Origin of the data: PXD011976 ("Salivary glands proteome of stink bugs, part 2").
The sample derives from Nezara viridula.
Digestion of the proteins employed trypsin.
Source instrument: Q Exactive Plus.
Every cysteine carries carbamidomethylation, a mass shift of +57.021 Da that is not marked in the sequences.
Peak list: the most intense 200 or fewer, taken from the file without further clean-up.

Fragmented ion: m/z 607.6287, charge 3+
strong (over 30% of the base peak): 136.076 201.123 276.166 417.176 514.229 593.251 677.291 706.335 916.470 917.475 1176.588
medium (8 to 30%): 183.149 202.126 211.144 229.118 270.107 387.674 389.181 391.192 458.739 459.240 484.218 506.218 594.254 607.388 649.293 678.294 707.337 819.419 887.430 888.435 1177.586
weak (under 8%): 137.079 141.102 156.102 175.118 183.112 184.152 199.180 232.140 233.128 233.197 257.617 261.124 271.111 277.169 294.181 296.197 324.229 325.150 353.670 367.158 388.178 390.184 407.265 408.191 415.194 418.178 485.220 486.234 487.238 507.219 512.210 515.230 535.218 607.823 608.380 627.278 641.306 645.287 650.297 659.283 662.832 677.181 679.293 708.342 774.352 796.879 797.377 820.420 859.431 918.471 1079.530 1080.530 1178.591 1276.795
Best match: DIPGDFPYPIISDDTR (0.99)
Modifications: none
Precursor error: +0.8 ppm
Explained intensity: 83%
Explained peaks:
136.076	imm(Y)
137.079	imm(Y)+i
175.118	y_1
183.149	internal-IP-CO
184.152	internal-IP-CO+i
201.123	a_2
202.126	a_2+i
211.144	internal-IP
229.118	b_2
233.128	internal-PY-CO
261.124	internal-PY
270.107	internal-PGD
271.111	internal-PGD+i
276.166	y_2
277.169	y_2+i
324.229	internal-PII
353.670	y_6²⁺
391.192	y_3
408.191	internal-FPY
417.176	internal-PGDF
418.178	internal-PGDF+i
458.739	y_8²⁺
459.240	y_8²⁺+i
506.218	y_4
507.219	y_4+i
514.229	internal-PGDFP
515.230	internal-PGDFP+i
593.251	y_5
594.254	y_5+i
627.278	b_6-H2O
645.287	b_6
677.291	internal-PGDFPY
678.294	internal-PGDFPY+i
679.293	internal-PGDFPY+2i
706.335	y_6
707.337	y_6+i
708.342	y_6+2i
796.879	y_14²⁺
797.377	y_14²⁺+i
819.419	y_7
820.420	y_7+i
916.470	y_8
917.475	y_8+i
918.471	y_8+2i
1079.530	y_9
1080.530	y_9+i
1176.588	y_10
1177.586	y_10+i
1178.591	y_10+2i